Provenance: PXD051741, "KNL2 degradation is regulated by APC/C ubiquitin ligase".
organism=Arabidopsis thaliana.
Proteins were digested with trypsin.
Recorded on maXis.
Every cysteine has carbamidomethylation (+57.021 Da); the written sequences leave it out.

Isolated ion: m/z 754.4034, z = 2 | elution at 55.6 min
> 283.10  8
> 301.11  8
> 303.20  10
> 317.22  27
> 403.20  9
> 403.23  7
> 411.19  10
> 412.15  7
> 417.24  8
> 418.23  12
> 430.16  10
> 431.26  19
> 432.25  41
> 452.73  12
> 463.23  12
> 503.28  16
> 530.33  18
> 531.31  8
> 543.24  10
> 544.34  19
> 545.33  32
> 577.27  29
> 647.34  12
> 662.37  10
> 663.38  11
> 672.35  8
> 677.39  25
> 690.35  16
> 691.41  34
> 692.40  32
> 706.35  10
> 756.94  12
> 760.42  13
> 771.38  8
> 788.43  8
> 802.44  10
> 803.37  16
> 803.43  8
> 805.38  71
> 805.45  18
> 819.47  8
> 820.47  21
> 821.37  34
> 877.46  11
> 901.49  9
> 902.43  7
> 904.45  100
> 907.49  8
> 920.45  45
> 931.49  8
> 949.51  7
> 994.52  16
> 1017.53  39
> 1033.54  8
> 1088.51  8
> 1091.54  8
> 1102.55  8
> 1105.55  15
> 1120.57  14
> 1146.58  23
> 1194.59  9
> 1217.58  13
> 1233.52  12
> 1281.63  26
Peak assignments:
mz,ion
647.34,y6
760.42,y7
907.49,y8
994.52,y9
1194.59,y11
1281.63,y12
1105.55,y10-H2O
First choice: ILSAESFISNIDAK - 0.90
Formula: C67H110N16O23
Explained intensity: 9%
Bond coverage: 6 of 13
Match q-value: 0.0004
Precursor neutral mass: 1506.792 Da
Specificity: one end was not made by the enzyme